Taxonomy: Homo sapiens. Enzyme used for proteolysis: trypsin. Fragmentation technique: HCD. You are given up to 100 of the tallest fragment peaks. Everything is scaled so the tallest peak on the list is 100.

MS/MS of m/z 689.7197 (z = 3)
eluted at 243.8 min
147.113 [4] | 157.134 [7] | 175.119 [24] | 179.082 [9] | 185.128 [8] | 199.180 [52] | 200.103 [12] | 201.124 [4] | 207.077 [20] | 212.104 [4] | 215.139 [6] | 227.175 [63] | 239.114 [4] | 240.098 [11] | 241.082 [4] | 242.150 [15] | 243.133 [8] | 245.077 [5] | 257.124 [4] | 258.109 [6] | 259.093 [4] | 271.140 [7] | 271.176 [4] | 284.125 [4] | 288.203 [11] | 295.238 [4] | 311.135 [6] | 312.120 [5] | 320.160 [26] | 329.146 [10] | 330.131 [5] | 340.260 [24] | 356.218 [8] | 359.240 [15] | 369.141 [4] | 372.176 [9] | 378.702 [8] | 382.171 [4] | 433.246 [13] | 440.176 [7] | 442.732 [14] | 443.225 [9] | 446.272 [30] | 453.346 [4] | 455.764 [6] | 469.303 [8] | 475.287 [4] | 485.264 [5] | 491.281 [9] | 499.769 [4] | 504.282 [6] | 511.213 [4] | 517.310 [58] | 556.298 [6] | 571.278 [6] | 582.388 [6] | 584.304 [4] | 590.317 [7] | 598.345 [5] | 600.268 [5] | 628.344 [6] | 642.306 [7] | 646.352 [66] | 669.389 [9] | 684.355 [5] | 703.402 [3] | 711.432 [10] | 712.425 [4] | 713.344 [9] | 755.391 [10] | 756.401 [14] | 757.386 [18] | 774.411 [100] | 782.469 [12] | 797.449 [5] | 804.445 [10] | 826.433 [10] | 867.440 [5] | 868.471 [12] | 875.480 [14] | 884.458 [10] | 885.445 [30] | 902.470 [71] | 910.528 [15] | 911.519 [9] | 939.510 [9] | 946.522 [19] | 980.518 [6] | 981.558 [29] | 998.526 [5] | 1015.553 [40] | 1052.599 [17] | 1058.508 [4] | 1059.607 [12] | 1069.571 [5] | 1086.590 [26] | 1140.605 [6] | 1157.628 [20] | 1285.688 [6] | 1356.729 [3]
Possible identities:
1. LLILEEAQAALQQEASALR	almost certain, 99%
PTMs: none; Elemental formula: C90H155N25O30; Monoisotopic mass: 2066.1372 Da; Bonds covered: 17 of 18; Protein match: Ciliary rootlet coiled-coil protein 2 (CROCC2, H7BZ55); Position in protein: 1114-1132; Precursor neutral mass: 2066.137 Da
Fragment ions: 175.12 -> y1 +R | 288.20 -> y2 +L | 359.24 -> y3 +A | 446.27 -> y4 +S | 517.31 -> y5 +A | 646.35 -> y6 +E | 774.41 -> y7 +Q | 902.47 -> y8 +Q | 1015.55 -> y9 +L | 1086.59 -> y10 +A | 1157.63 -> y11 +A | 1285.69 -> y12 +Q | 1356.73 -> y13 +A | 227.18 -> b2 +LL | 340.26 -> b3 +I | 453.35 -> b4 +L | 582.39 -> b5 +E | 711.43 -> b6 +E | 782.47 -> b7 +A | 910.53 -> b8 +Q | 981.56 -> b9 +A | 1052.60 -> b10 +A | 271.18 -> y2-NH3 | 628.34 -> y6-H2O | 756.40 -> y7-H2O | 757.39 -> y7-NH3 | 378.70 -> y7-H2O++ | 884.46 -> y8-H2O | 885.45 -> y8-NH3 | 442.73 -> y8-H2O++ | 443.23 -> y8-NH3++ | 998.53 -> y9-NH3 | 499.77 -> y9-NH3++ | 1069.57 -> y10-NH3 | 1140.61 -> y11-NH3 | 199.18 -> a2 | 157.13 -> internal-AL-CO | 185.13 -> internal-AL | 200.10 -> internal-AQ | 215.14 -> internal-LE-CO | 240.10 -> internal-QE-H2O | 241.08 -> internal-EE-H2O | 242.15 -> internal-LQ | 243.13 -> internal-LE | 257.12 -> internal-QQ | 258.11 -> internal-QE | 259.09 -> internal-EE | 271.14 -> internal-AQA | 311.14 -> internal-EAQ-H2O | 312.12 -> internal-EEA-H2O | 329.15 -> internal-EAQ | 330.13 -> internal-EEA | 356.22 -> internal-ILE | 372.18 -> internal-LEE | 469.30 -> internal-LILE | 485.26 -> internal-ILEE